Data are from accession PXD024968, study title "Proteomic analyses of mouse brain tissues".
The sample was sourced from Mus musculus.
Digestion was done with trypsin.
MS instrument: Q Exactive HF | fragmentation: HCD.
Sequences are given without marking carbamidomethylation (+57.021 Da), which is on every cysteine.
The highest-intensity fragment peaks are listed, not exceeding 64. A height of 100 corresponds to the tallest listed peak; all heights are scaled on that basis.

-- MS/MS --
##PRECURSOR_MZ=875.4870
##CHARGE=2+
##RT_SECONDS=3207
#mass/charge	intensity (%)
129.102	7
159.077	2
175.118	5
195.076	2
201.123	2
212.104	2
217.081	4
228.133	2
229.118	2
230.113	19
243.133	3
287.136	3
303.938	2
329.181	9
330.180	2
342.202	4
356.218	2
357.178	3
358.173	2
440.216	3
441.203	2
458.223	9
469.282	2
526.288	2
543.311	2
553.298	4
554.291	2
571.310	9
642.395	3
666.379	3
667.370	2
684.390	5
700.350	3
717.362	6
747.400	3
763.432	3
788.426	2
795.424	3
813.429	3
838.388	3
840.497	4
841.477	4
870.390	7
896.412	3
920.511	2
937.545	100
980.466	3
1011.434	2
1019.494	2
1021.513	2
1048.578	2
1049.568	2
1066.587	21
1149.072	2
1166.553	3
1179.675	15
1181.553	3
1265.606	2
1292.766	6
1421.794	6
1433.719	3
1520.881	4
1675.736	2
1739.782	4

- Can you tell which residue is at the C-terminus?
  Arginine (R).

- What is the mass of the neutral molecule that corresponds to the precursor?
  Multiplying (m/z − 1.00728) by 2 gives a neutral mass of 1748.959 Da.

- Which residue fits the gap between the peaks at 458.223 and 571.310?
  The spacing of 113.087 matches leucine or isoleucine (L/I), whose residue mass is 113.084.

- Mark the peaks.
    175.118 y1
  201.123 internal VE-CO
  212.104 b2-H2O
  228.133 internal QV
  229.118 internal VE
  230.113 b2
  243.133 internal EL
  329.181 b3
  342.202 internal VEL
  356.218 internal ELL
  357.178 internal QVE
  440.216 b4-H2O
  441.203 b4-NH3
  458.223 b4
  469.282 y8(2+)
  543.311 a5
  553.298 b5-H2O
  554.291 b5-NH3
  571.310 b5
  642.395 y5
  666.379 b6-H2O
  667.370 b6-NH3
  684.390 b6
  788.426 b14(2+)
  795.424 b7-H2O
  813.429 b7
  840.497 y7
  920.511 y8-NH3
  937.545 y8
  1048.578 y9-H2O
  1049.568 y9-NH3
  1066.587 y9
  1179.675 y10
  1292.766 y11
  1421.794 y12
  1520.881 y13

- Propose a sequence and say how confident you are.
    TQVELLEPPTPELKR - 0.99